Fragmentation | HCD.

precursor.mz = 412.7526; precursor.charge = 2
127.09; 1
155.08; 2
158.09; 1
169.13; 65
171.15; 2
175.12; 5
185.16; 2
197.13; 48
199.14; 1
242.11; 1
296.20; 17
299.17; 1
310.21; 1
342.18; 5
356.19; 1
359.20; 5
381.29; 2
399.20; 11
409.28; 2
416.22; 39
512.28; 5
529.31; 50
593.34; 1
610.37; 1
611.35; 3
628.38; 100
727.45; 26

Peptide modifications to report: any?
No modifications to list.

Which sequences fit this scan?
PVVLGPSR
Assignment confidence: 0.99
Next best: none in contention

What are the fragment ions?
127.09 → internal GP-CO
155.08 → internal GP
158.09 → y1-NH3
169.13 → a2
171.15 → internal VV-CO
175.12 → y1
197.13 → b2
199.14 → internal VV
242.11 → internal GPS
296.20 → b3
342.18 → y3-NH3
359.20 → y3
381.29 → a4
399.20 → y4-NH3
409.28 → b4
416.22 → y4
512.28 → y5-NH3
529.31 → y5
610.37 → y6-H2O
611.35 → y6-NH3
628.38 → y6
727.45 → y7